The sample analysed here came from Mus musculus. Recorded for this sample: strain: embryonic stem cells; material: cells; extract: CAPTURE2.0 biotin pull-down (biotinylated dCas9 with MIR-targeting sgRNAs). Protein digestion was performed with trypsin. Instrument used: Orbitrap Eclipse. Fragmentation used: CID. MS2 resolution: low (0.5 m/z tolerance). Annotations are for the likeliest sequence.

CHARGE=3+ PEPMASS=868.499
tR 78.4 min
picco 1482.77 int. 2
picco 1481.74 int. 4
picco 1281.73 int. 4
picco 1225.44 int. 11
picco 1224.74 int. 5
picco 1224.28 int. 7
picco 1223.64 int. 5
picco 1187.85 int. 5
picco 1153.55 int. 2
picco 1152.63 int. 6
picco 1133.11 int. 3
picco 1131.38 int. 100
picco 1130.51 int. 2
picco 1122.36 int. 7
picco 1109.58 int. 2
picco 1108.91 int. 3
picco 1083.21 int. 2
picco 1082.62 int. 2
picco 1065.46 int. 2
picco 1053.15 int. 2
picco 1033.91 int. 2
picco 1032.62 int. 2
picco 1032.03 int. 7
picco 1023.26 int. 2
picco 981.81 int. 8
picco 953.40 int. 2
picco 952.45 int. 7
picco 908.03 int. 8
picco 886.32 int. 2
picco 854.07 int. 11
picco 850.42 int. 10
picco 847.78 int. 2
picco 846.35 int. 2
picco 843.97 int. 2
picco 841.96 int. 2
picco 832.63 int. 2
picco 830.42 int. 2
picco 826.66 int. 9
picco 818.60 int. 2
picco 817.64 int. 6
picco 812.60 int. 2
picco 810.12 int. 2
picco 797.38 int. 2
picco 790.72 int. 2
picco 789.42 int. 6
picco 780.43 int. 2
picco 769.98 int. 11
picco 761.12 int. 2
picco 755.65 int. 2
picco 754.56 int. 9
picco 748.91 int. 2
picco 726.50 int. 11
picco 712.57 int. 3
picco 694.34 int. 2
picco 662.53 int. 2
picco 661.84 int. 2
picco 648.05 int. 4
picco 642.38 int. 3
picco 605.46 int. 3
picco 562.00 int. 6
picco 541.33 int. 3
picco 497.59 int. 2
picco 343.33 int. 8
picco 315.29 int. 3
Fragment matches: {"a1": 315.29, "b1 or y3": 343.33, "y5": 541.33, "b6++": 562.00, "b7++": 605.46, "y6": 642.38, "b9++": 726.50, "y18+++": 754.56, "b10++": 769.98, "y7": 789.42, "b11++": 826.66, "b12++": 908.03, "y8": 952.45, "y8 13C": 953.40, "b13++": 981.81, "b14++": 1032.03, "y9": 1065.46, "y17++": 1082.62, "y18++ or b16++": 1131.38, "y10": 1152.63, "y10 13C": 1153.55, "y11": 1281.73, "y13": 1481.74, "y13 13C": 1482.77}
Candidate peptides: {"(tmt)-LPPK(tmt)VESLESLYFTPTPAR": "99%"}
Matched intensity: 63% | Cleavages seen: 11 of 18 | Protein's organism: Mus musculus | Neutral mass: 2602.475 Da